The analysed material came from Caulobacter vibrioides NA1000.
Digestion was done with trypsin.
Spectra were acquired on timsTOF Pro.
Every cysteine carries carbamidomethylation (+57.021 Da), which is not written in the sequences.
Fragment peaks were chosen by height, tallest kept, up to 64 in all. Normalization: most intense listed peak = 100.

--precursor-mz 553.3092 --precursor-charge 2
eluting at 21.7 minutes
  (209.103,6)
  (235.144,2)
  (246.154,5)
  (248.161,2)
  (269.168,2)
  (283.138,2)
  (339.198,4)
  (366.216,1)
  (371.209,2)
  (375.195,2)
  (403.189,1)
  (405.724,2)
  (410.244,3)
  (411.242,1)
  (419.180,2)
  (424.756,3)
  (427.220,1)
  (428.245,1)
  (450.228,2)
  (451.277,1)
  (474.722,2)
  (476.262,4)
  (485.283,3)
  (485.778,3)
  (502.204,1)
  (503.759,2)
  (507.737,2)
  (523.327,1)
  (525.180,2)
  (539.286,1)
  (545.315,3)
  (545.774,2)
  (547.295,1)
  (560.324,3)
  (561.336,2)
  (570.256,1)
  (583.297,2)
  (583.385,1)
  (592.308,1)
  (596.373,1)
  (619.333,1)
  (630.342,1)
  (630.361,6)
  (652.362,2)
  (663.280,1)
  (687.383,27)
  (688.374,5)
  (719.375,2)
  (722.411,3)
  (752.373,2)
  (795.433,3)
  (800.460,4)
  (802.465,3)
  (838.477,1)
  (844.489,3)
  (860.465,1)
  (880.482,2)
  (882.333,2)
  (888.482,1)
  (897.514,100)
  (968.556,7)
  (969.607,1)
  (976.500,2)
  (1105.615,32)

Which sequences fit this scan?
HAPIGAAIEAR
ID confidence: high, 99%
Alternative assignments: -

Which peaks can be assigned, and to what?
897.514 -> y9+, 1105.615 -> prec+, 687.383 -> y7+, 968.556 -> y10+, 630.361 -> y6+, 209.103 -> b2+, 246.154 -> y2+, 800.460 -> y8+, 476.262 -> b5+, 880.482 -> y9-NH3+, 375.195 -> y3+, 366.216 -> b8++, 523.327 -> int. PIGAAI, 860.465 -> b9+, 547.295 -> b6+

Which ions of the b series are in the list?
b2, b5, b6, b8 and b9.

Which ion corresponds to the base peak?
m/z 897.514 is due to y9+, that is, the last 9 residues (PIGAAIEAR), charge 1+.

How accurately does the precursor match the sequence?
theoretical_mz=553.3093; error=-0.1 ppm.

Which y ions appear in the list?
y2, y3, y6, y7, y8, y9 and y10.